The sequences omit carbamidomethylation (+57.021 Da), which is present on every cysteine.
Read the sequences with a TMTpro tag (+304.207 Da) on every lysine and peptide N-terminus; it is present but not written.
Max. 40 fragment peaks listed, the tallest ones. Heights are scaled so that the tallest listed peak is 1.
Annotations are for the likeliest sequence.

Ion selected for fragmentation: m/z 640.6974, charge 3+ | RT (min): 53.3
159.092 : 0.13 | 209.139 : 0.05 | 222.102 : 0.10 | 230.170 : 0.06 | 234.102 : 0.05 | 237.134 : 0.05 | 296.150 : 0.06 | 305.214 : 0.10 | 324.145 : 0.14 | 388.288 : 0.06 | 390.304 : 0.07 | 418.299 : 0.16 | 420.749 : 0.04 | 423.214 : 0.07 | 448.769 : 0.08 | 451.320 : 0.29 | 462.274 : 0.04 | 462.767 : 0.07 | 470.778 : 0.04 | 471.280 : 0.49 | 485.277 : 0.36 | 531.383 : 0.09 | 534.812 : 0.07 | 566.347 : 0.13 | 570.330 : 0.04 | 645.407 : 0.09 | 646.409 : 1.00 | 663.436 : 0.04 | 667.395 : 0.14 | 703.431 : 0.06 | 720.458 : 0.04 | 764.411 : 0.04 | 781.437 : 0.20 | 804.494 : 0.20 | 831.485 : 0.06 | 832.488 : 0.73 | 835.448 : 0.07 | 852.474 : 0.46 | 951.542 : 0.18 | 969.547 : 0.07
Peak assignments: 451.320: y1, 566.347: y2, 667.395: y3, 781.437: y4, 852.474: y5, 951.542: y6, 418.299: b1, 531.383: b2, 646.409: b3, 832.488: b4, 969.547: b5, 485.277: b5++, 534.812: b6++, 570.330: b7++, 764.411: y4-NH3, 835.448: y5-NH3, 390.304: a1, 804.494: a4, 209.139: HV-CO internal, 237.134: HV internal, 296.150: WH-CO internal, 324.145: WH internal, 423.214: WHV internal, 159.092: imm(W), 305.214: whole tag
Candidate peptides:
1) ILDWHVANTDK | confident
Chemical formula: C75[13C]14H140N18[15N]4O24
Precursor mass error: -3.0 ppm
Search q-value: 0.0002
Protein: Transaldolase (TALDO1, P37837)
Location: 193-203
Neutral mass: 1919.070 Da

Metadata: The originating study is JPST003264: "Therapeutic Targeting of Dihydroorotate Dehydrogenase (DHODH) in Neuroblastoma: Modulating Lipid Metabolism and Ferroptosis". Taxonomy: Homo sapiens. Recorded for this sample: strain: SK-N-BE(2)C; material: cells; medium: DMEM with 10% fetal bovine serum; mixed conditions: Regorafenib vs DMSO vehicle, DHODH shRNA knockdown vs LacZ control; fraction: fraction 7. Proteins were subjected to digestion with trypsin. The peptide ions were fragmented by HCD; the mass spectrometer was Orbitrap Fusion Lumos.